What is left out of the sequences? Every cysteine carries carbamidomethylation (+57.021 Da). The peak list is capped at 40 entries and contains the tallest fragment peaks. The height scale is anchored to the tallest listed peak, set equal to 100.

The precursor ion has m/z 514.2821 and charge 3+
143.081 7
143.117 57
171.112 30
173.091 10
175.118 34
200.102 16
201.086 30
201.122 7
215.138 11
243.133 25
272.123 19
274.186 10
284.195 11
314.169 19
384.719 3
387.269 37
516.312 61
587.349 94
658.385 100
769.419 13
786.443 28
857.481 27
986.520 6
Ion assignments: y1 +R = 175.12, y2 +V = 274.19, y3 +L = 387.27, y4 +E = 516.31, y5 +A = 587.35, y6 +A = 658.39, y7 +Q = 786.44, y8 +A = 857.48, y9 +E = 986.52, b2 +GL = 171.11, b3 +L = 284.20, y7-17 = 769.42, y7-18^2 = 384.72, a2 = 143.12, internal-AA = 143.08, internal-EA-28 = 173.09, internal-AQ = 200.10, internal-EA = 201.09, internal-LE-28 = 215.14, internal-LE = 243.13, internal-EAA = 272.12, internal-LEA = 314.17
Ranked matches:
  GLLEAAEAQAAELVR, 99%
Mods: none; Calculated mass: 1539.8257 Da; Explained intensity: 99%

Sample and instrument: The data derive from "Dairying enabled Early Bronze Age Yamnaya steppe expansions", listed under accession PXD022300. Conditions of this sample: organism: Homo sapiens; material: dental calculus (ancient). For digestion, trypsin was used. Instrument | Q Exactive HF.